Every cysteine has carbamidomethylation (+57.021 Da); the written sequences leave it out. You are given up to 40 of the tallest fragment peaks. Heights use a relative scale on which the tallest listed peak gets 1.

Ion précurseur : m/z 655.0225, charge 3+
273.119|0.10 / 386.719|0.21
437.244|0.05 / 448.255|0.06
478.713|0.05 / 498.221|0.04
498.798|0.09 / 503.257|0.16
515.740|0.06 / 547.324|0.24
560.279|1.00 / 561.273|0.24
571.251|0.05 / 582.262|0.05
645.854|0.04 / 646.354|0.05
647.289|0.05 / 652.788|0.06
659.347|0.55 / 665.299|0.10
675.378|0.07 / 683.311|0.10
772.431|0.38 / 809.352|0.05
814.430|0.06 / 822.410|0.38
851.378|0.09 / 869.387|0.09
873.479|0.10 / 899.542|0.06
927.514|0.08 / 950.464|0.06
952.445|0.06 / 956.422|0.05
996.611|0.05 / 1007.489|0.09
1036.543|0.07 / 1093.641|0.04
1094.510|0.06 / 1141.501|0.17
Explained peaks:
- 386.719: y7 2+
- 437.244: y8 2+
- 448.255: y4
- 675.378: y6
- 772.431: y7
- 814.430: b7
- 873.479: y8
- 927.514: b8
- 1036.543: y9
ID: SKQLVEELYTPNLTATR
Conf.: 0.90
Also possible: -
Chemical formula: C86H143N23O29; Precursor error: +1.8 ppm; Intensity explained: 20%; Backbone bonds with an ion: 6 of 16; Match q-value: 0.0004

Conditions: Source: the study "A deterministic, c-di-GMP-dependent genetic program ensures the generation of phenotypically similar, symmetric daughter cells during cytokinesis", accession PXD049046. The sample analysed here came from Myxococcus xanthus. Sample details: material: cells; treatment: biotin 100 µM and cephalexin 35 µg/ml; time: 4 h; medium: 1% CTT liquid medium; extract: streptavidin enrichment of biotinylated proteins, on-bead tryptic digest. Enzymatic digestion was performed using trypsin. Acquisition details: instrument Orbitrap Exploris 480, fragmentation HCD.